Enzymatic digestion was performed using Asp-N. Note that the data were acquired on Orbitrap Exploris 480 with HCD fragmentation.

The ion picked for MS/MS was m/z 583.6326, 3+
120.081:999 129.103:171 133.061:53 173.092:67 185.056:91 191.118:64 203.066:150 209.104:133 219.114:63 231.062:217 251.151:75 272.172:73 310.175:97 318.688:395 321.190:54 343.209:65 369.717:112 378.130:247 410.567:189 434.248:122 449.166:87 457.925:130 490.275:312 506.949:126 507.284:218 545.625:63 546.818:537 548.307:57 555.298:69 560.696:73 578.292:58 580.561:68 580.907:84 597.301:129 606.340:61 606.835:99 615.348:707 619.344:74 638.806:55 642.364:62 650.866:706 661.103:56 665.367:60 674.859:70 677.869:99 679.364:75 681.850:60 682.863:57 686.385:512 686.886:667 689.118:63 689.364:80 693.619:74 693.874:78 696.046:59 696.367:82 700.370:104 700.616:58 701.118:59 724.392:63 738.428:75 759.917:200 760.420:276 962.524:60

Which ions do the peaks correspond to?
immonium F at 120.08, internal FA-28 at 191.12, a2 at 203.07, internal AH at 209.10, internal FA at 219.11, b2 at 231.06, internal HL at 251.15, y2 at 272.17, y5-17(2+) at 310.18, y5(2+) at 318.69, y3 at 343.21, b3 at 378.13, b4 at 449.17, y12(3+) at 457.93, y8(2+) at 490.28, y13(3+) at 506.95, y13(3+) iso1 at 507.28, y9(2+) at 546.82, y10-18(2+) at 606.34, y10-17(2+) at 606.84, y10(2+) at 615.35, y5-17 at 619.34, y11(2+) at 650.87, y12-17(2+) at 677.87, y12(2+) at 686.39, y12(2+) iso1 at 686.89, y13(2+) at 759.92, y13(2+) iso1 at 760.42, y8-17 at 962.52

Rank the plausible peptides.
1. DDFAAHLTLEHRAPR - 99%